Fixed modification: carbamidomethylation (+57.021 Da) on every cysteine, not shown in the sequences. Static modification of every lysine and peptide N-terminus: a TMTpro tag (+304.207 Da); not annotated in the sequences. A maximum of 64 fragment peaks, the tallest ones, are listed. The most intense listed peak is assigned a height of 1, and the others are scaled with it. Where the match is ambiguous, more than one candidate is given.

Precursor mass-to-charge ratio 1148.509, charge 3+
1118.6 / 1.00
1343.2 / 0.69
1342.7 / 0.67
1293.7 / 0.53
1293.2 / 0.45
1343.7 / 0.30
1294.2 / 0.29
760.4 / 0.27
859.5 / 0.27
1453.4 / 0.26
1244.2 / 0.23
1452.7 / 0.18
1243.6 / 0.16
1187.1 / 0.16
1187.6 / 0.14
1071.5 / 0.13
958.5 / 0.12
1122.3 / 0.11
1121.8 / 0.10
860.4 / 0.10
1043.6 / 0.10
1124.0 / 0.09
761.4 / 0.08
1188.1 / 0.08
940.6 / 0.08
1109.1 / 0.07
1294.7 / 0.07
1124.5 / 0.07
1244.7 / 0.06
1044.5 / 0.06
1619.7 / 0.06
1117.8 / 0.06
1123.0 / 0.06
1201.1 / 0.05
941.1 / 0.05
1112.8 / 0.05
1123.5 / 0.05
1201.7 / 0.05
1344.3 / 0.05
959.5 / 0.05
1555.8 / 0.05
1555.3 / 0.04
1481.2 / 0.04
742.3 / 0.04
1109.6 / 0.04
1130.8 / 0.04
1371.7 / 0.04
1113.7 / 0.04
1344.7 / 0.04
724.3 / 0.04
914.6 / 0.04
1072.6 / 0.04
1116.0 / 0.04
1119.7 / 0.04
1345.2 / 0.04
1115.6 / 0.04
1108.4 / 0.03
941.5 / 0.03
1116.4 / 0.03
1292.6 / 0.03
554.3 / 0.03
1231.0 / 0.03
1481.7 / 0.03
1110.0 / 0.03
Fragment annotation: {"760.4": "y7", "859.5": "y8 +V", "958.5": "y9 +V", "1071.5": "y10 +L", "1201.1": "y22 2+", "914.6": "b5", "1043.6": "b6 +E", "1109.1": "b16 2+", "1187.1": "b18 2+ +GV", "1243.6": "b19 2+ +L", "1293.2": "b20 2+ +V", "1342.7": "b21 2+ +V", "1452.7": "b23 2+ +GY", "1481.2": "b24 2+ +G", "742.3": "y7-H2O", "940.6": "y9-H2O", "761.4": "y7 M+1", "860.4": "y8 M+1", "959.5": "y9 M+1", "1044.5": "b6 M+1", "1072.6": "y10 M+1"}
Proposed sequence: EGIYFEPDCSSEDMDHGVLVVGYGFEST [good]
Molecular formula: C145[13C]7H220N32[15N]2O53S2
Calculated monoisotopic mass: 3442.5182 Da
Bond coverage: 9 of 27
Specificity: one end was not made by the enzyme

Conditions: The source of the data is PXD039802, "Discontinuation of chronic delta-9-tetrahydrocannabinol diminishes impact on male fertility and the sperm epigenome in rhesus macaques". Derived from Macaca mulatta. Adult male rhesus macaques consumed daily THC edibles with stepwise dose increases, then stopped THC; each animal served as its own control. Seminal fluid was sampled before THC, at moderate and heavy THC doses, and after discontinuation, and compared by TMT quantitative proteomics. Protease used: trypsin. Measured on Orbitrap Fusion. Fragment tolerance: 0.5 m/z.